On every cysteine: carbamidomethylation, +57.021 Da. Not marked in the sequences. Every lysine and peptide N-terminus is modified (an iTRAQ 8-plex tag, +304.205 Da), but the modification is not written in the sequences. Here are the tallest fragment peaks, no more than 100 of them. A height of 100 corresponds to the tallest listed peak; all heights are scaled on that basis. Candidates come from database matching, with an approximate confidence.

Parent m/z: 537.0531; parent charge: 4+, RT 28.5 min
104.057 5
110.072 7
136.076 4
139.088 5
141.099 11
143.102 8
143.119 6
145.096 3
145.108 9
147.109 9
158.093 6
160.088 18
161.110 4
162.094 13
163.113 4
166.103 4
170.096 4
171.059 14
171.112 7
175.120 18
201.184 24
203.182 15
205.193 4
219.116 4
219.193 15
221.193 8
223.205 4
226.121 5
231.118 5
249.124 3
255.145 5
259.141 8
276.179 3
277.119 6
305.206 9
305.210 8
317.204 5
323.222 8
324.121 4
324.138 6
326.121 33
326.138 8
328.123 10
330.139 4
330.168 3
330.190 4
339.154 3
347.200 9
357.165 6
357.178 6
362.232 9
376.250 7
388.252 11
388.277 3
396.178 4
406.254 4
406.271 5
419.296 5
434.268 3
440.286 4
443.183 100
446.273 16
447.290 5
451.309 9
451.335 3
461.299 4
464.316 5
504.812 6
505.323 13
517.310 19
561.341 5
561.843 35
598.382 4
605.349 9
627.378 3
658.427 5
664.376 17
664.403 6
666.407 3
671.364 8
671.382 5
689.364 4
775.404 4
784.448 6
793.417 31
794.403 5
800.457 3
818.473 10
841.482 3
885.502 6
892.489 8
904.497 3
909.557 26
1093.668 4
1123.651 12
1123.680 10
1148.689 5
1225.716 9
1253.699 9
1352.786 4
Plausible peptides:
1) GKDVNMVEFAVATR - 99%
Chemical formula: C80[13C]14H157N25[15N]2O27S; Calculated mass: 2144.1873 Da; Matched intensity: 27%; Source protein: Matrix remodeling-associated protein 8 (Mxra8, Q9DBV4); Position in protein: 382-395; Species: Mus musculus; Order not shown by the fragments: K2-D3, A12-T13
Annotated peaks: y1-17 158.09, y1 175.12, y2-17 259.14, tag ion 305.21, y3 347.20, b1 362.23, y4 446.27, b4^2 504.81, y5 517.31, b5^2 561.84, y6 664.38, y7-18 775.40, y7 793.42, y8 892.49, b3 909.56, a6 1225.72, b6 1253.70, b7 1352.79

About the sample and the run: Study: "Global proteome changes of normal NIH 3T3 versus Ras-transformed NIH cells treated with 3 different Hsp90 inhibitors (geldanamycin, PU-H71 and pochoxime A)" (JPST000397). Sample organism: Mus musculus. Sample details: material: cultured fibroblast cells; time: 24 h treatment; medium: DMEM with 10% fetal bovine serum; mixed in run: normal NIH-3T3 and Ras-transformed NIH-3T3 cells treated with vehicle (DMSO), geldanamycin, PU-H71 or pochoxime A. Protease for the digest: trypsin. Instrument: TripleTOF 5600.